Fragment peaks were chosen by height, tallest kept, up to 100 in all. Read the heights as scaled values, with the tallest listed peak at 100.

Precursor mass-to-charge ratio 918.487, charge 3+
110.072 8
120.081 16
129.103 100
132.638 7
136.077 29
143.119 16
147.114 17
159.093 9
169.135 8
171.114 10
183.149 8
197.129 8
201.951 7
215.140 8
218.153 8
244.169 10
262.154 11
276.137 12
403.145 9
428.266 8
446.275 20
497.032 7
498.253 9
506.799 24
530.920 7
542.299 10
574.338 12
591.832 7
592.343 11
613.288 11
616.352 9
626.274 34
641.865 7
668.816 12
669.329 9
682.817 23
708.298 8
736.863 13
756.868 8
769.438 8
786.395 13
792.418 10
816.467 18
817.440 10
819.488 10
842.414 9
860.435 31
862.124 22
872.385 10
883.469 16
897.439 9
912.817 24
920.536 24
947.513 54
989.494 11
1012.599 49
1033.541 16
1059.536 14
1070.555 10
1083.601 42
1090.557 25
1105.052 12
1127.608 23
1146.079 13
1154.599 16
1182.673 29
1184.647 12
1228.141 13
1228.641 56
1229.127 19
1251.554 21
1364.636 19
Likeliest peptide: GIKFQNGDPLTADDVVYTFNRLAAK
Probability: 99%
Modifications: none | Elemental formula: C124H193N33O38 | Intensity explained: 52% | Protein: Heme-binding protein A (DEACI_0294, A0A8S0W1P5) | Protein positions: 131-155 | Protein's organism: Acididesulfobacillus acetoxydans | Measured neutral mass: 2752.439 Da | Residues whose order the peaks leave open: G1-I2, G7-D8, P9-L10, T11-D14, F19-A23
Marked peaks: y1-H2O 129.103, y17(2+) 947.513, y9 1083.601, b8 860.435, Imm-Y 136.077, y10 1182.673, y20(2+) 1090.557, precursor-NH3(3+) 912.817, y8 920.536, b4 446.275, y1 147.114, y21(2+) 1154.599, Imm-F 120.081, a2 143.119, y19(2+) 1033.541, b14(2+) 736.863, y21-NH3(2+) 1146.079, y22(2+) 1228.141, b15(2+) 786.395, int FQ 276.137, b5 574.338, int PLTADD 613.288, y9(2+) 542.299, b10 1070.555, b2 171.114, y7 819.488, b8-H2O 842.414, int LT-H2O 197.129, b4-H2O 428.266, y2 218.153, int LT 215.140, y10(2+) 591.832
Probably mixed in: TKKDEEEFEDIYTDPVSLMQLPK, charge 3, m/z 919.12; its peaks: y2 244.169, y5 616.352, y7 816.467, y9 1012.599, b10 1251.554, b11 1364.636

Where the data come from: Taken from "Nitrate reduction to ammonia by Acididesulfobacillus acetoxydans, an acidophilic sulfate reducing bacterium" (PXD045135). Derived from Acididesulfobacillus acetoxydans. Proteins were digested with trypsin. These are HCD spectra acquired on Orbitrap Exploris 480.